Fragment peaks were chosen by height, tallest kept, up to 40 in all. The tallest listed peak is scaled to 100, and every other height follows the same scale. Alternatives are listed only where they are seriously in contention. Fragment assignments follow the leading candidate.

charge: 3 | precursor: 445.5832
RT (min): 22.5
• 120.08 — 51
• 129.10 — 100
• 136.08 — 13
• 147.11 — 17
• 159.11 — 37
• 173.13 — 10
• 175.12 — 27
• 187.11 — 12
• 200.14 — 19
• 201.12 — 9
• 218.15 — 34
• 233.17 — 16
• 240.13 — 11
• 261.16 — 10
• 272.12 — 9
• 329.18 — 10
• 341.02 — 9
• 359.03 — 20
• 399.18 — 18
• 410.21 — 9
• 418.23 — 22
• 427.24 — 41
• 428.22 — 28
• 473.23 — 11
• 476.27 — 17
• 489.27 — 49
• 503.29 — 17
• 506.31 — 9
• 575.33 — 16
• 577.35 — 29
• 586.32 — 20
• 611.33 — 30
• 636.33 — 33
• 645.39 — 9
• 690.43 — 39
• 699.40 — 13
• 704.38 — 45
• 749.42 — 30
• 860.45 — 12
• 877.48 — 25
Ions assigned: imm F = 120.08; y1-H2O = 129.10; y1 = 147.11; a2 = 173.13; y2-H2O = 200.14; b2 = 201.12; y2 = 218.15; internal-LF-CO = 233.17; internal-LF = 261.16; internal-AAE = 272.12; y3-H2O = 329.18; y4 = 418.23; internal-SEKQ = 473.23; y5 = 489.27; y9^2 = 503.29; b5 = 586.32; y11^2 = 611.33; y6 = 636.33; b6 = 699.40; y7 = 749.42; y8-NH3 = 860.45; y8 = 877.48
Potential peptides:
  ISEKQLFAAEAK, probability 99%
Mods: none; Theoretical neutral mass: 1333.7242 Da; Precursor mass error: +2.7 ppm; Backbone bonds with an ion: 10 of 11; Taxon: Akkermansia muciniphila; Measured neutral mass: 1333.728 Da; Stretches of unproven order: A9-E10

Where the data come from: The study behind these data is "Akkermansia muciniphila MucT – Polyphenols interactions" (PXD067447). The origin of the sample is Akkermansia muciniphila ATCC BAA-835. Experimental condition: strain: MucT (ATCC BAA-835); material: cells; medium: basal medium; treatment: vehicle control; time: 21 h. Digest: trypsin. MS2 spectra: HCD, acquired on Orbitrap Exploris 480.